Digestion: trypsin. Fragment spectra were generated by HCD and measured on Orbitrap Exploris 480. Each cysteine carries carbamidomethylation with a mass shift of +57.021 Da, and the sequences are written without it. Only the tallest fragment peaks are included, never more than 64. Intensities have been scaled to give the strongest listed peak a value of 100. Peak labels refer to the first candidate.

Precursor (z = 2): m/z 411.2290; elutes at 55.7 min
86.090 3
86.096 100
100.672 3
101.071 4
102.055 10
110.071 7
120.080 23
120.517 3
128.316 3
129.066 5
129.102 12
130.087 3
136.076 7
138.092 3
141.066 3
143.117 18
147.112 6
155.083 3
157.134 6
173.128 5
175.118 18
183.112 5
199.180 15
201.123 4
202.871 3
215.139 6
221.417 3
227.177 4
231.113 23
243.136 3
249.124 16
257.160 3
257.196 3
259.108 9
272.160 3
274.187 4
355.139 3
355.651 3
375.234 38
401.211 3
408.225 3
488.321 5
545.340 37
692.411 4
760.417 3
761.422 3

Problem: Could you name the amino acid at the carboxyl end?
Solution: Arginine, i.e. R.

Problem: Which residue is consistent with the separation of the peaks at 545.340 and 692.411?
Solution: Observed difference: 147.071. Matching residue: phenylalanine (F). Residue mass: 147.068.

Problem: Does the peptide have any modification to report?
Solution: Negative.

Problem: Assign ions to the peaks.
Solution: 86.096 = imm L/I; 375.234 = y3; 545.340 = y5; 120.080 = imm F; 175.118 = y1; 249.124 = a2; 102.055 = a1; 259.108 = b2-H2O; 215.139 = internal-IT; 173.128 = internal-TV-CO; 488.321 = y4; 183.112 = internal-TV-H2O; 274.187 = y2; 201.123 = internal-TV; 692.411 = y6; 272.160 = internal-GIT; 257.160 = y2-NH3

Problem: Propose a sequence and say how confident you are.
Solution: EFGITVR
ID confidence: 0.99

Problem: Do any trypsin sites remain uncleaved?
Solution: No site was missed.

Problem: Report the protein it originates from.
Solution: Cystathionine beta-lyase, PLP-dependent (metC, Q1LNM9), residues 127 to 133.

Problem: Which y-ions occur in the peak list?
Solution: y1, y2, y3, y4, y5 and y6.

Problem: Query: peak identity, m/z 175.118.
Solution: The ion y1 gives the peak at m/z 175.118; it corresponds to the last residue (R), charge 1+.